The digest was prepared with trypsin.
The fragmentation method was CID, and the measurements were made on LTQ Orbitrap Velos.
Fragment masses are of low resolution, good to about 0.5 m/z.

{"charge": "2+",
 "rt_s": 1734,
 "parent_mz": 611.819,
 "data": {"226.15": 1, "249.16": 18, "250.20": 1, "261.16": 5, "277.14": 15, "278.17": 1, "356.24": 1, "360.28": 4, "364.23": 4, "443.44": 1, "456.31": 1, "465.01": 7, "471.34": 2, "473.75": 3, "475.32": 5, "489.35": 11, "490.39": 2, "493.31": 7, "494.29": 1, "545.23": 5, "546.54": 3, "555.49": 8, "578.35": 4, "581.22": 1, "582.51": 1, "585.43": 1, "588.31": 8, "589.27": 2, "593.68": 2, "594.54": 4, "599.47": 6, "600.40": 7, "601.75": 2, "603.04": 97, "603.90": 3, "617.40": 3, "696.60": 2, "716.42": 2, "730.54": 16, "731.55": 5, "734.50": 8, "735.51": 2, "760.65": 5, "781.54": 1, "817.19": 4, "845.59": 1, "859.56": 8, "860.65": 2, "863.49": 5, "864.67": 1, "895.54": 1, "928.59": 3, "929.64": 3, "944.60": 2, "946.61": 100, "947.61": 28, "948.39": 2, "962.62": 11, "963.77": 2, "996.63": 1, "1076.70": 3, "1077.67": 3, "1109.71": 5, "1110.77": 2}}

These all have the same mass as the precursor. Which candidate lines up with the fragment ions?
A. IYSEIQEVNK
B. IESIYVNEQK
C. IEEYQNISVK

A
Matches (b and y ions) = 17 for A, 7 for B and 4 for C.

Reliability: 0.99
Fragment ions: 261.16: y2 | 360.28: y3 | 489.35: y4 | 617.40: y5 | 730.54: y6 | 859.56: y7 | 946.61: y8 | 1109.71: y9 | 555.49: y9^2 | 277.14: b2 | 364.23: b3 | 493.31: b4 | 734.50: b6 | 863.49: b7 | 962.62: b8 | 1076.70: b9 | 599.47: y5-H2O | 600.40: y5-NH3 | 928.59: y8-H2O | 475.32: b4-H2O | 588.31: b5-H2O | 716.42: b6-H2O | 944.60: b8-H2O | 249.16: a2 | 603.04: parent-H2O^2 | 490.39: y4 iso1 | 494.29: b4 iso1 | 589.27: b5-H2O iso1 | 731.55: y6 iso1 | 735.51: b6 iso1 | 860.65: y7 iso1 | 864.67: b7 iso1 | 947.61: y8 iso1 | 963.77: b8 iso1 | 1110.77: y9 iso1